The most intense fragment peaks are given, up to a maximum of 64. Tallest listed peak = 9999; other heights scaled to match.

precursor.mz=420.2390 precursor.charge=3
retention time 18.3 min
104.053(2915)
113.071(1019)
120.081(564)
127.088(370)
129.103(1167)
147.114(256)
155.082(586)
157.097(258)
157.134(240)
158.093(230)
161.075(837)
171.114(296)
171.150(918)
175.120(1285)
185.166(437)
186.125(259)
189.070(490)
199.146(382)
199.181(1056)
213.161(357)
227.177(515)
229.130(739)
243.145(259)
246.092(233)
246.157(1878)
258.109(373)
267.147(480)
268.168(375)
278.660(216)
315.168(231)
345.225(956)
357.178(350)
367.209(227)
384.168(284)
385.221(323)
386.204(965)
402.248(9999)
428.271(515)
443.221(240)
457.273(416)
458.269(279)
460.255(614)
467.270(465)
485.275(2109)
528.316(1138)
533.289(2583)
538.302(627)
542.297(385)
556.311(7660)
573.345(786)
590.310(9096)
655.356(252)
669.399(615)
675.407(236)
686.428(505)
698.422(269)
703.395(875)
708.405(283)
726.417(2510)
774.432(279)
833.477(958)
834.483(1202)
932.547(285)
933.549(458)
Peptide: KGEAVALGMGVAR
Est. probability: 0.99
Mods: none | Elemental formula: C53H95N17O16S | Error: +7.0 ppm | Share of listed intensity explained: 77% | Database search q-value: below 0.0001 | Source protein: Probable cytosol aminopeptidase (pepA, Q72F03) | Protein positions: 179-191 | Order not fixed by the main ion series: K1-G2
Identified fragments: y1 175.120 | y2 246.157 | y3 345.225 | y4 402.248 | y5 533.289 | y5(2+) 267.147 | y6 590.310 | y7 703.395 | y8 774.432 | b2 186.125 | b3 315.168 | b4 386.204 | b5 485.275 | b6 556.311 | b6(2+) 278.660 | b7 669.399 | b8 726.417 | y1-NH3 158.093 | y2-NH3 229.130 | y4-NH3 385.221 | b6-H2O 538.302 | b8-H2O 708.405 | a6 528.316 | a8 698.422 | GV-CO internal 129.103 | GV internal 157.097 | GM-CO internal 161.075 | AV internal 171.114 | GM internal 189.070 | GMG internal 246.092 | GEA internal 258.109 | GEAV internal 357.178 | M immonium 104.053

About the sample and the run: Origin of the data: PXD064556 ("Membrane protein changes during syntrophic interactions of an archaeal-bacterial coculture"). The study's record names Nitratidesulfovibrio vulgaris str. Hildenborough and Methanococcus maripaludis S2. Sample conditions: material: whole cells; medium: CCMA medium, anaerobic, 37 °C; time: stationary phase. Enzyme: trypsin. Fragmentation by HCD; spectra measured on Orbitrap Exploris 480.